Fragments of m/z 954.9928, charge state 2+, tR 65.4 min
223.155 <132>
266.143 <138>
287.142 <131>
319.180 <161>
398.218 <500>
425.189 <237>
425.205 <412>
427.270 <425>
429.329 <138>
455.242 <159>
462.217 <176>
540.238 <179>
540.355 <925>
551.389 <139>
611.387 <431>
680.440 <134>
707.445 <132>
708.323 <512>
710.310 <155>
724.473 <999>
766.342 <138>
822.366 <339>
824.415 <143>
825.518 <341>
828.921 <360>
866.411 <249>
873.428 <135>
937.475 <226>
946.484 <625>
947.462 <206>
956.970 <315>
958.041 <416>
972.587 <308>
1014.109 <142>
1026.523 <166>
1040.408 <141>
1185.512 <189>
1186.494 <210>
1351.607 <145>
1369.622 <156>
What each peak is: 425.205 y3 | 427.270 b4 | 540.238 y4 | 540.355 b5 | 611.387 b6 | 707.445 b7-17 | 708.323 y6 | 724.473 b7 | 822.366 y7 | 824.415 b15(2+) | 825.518 b8 | 873.428 b16-17(2+) | 946.484 precursor-17(2+) | 972.587 b9 | 1185.512 y10 | 1351.607 y12-18 | 1369.622 y12
Proposed sequence: KQGLLALTFDNPADYDK
Probability correct: 99%
Lower-ranked matches: -
Modifications: none
Chemical formula: C86H133N21O28
Monoisotopic mass: 1907.9629 Da
Precursor mass error: +4.3 ppm
Matched intensity: 57%
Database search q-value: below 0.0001
Observed mass: 1907.971 Da

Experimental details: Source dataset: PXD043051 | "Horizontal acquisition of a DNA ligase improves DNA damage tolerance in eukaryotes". The sample material stems from Adineta vaga. Experimental condition: material: whole animal soluble protein extract. The protease here was trypsin. The mass spectrometer was timsTOF Pro.